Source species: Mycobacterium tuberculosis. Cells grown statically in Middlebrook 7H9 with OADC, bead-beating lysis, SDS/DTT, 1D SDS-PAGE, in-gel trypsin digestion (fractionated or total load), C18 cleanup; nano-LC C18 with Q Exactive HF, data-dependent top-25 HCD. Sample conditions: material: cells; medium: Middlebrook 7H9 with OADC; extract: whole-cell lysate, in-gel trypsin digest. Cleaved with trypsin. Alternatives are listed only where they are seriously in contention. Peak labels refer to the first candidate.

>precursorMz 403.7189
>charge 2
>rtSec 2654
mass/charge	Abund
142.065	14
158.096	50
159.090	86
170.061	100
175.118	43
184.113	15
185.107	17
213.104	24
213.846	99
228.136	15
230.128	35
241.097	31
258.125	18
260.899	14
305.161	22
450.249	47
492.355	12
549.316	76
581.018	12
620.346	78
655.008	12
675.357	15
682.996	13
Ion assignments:
159.090: immonium W
175.118: y1
228.136: AVG internal
230.128: a2
258.125: b2
305.161: y2-NH3
450.249: y4
549.316: y5
620.346: y6
Best match: WAVGAFR
ID confidence: very high
Close rivals: none close
Modified residues: none; Monoisotopic mass: 805.4235 Da; Precursor error: -0.3 ppm; Intensity explained: 50%; Bond coverage: 4 of 6; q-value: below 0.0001; Taxon: Mycobacterium tuberculosis; Stretches of unproven order: G4-F6